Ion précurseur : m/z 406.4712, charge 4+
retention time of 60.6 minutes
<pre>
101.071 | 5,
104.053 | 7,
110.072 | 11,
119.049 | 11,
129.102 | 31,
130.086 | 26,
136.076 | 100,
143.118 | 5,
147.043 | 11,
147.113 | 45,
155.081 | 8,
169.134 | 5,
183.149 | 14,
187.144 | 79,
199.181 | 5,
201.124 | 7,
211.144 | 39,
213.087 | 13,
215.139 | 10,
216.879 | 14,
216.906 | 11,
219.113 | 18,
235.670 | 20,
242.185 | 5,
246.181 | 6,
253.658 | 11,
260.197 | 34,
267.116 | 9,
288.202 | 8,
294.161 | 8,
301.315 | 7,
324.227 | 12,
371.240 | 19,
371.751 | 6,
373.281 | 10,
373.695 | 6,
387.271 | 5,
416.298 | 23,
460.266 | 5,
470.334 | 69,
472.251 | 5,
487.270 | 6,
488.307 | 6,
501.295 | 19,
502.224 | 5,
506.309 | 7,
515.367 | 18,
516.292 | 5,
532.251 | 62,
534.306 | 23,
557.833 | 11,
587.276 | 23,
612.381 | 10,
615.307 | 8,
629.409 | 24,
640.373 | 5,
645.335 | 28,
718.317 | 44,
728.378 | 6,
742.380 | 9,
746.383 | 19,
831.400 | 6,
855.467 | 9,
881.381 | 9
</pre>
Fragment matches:
* 147.113 = y1 +K
* 416.298 = y3 +LR
* 515.367 = y4 +V
* 629.409 = y5 +N
* 371.751 = y6(2+) +I
* 487.270 = y12(3+)
* 881.381 = b7
* 129.102 = y1-18
* 130.086 = y1-17
* 612.381 = y5-17
* 267.116 = a2
* 472.251 = internal DRSL
* 104.053 = immonium M
* 136.076 = immonium Y
What it could be:
- YMDRSLDINVLRK (confident)
PTMs: none | Chemical formula: C70H119N21O21S | Mass error: -3.3 ppm | Share of listed intensity explained: 29% | Bonds covered: 6 of 12 | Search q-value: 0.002 | Measured neutral mass: 1621.856 Da | Order not fixed by the main ion series: M2-D7, L11-R12

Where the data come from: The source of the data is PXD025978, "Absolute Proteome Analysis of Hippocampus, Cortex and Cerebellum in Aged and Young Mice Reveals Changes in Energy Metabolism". The material is from Mus musculus. Conditions of this sample: strain: C57BL/10J; extract: SDS lysate, MED FASP LysC and trypsin digest. The digest was prepared with trypsin. Fragmentation by HCD; spectra measured on Q Exactive HF.